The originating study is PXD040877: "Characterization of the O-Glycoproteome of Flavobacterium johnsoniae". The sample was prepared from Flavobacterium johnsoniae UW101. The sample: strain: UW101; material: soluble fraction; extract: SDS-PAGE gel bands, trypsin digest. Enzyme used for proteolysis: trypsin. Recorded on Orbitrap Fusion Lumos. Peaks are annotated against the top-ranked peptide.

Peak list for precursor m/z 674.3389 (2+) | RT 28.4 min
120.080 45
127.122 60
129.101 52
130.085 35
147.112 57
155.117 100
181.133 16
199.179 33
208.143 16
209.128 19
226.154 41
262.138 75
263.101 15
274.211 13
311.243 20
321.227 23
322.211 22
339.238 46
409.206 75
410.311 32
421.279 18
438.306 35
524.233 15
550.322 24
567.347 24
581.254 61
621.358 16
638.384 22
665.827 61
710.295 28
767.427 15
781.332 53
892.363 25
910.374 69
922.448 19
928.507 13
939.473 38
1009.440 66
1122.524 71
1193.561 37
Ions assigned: 147.112 y1 +K, 262.138 y2 +D, 409.206 y3 +F, 524.233 y4 +D, 581.254 y5 +G, 710.295 y6 +E, 781.332 y7 +A, 910.374 y8 +E, 1009.440 y9 +V, 1122.524 y10 +L, 1193.561 y11 +A, 155.117 b1 +(+26)-K, 226.154 b2 +A, 339.238 b3 +L, 438.306 b4 +V, 567.347 b5 +E, 638.384 b6 +A, 767.427 b7 +E, 939.473 b9 +GD, 129.101 y1-H2O, 130.085 y1-NH3, 892.363 y8-H2O, 208.143 b2-H2O, 209.128 b2-NH3, 321.227 b3-H2O, 322.211 b3-NH3, 421.279 b4-NH3, 550.322 b5-NH3, 621.358 b6-NH3, 922.448 b9-NH3, 127.122 a1, 311.243 a3, 410.311 a4, 665.827 prec-NH3++, 263.101 internal DF, 120.080 imm F
ID: (+26)-KALVEAEGDFDK
Estimated confidence: 0.90
Also possible: -
Modified residues: an acetaldehyde adduct on the N-terminus
Cleavages seen: 11 of 11
Protein: Elongation factor Ts (tsf, A5FJI4)
Protein's organism: Flavobacterium johnsoniae
Observed mass: 1346.663 Da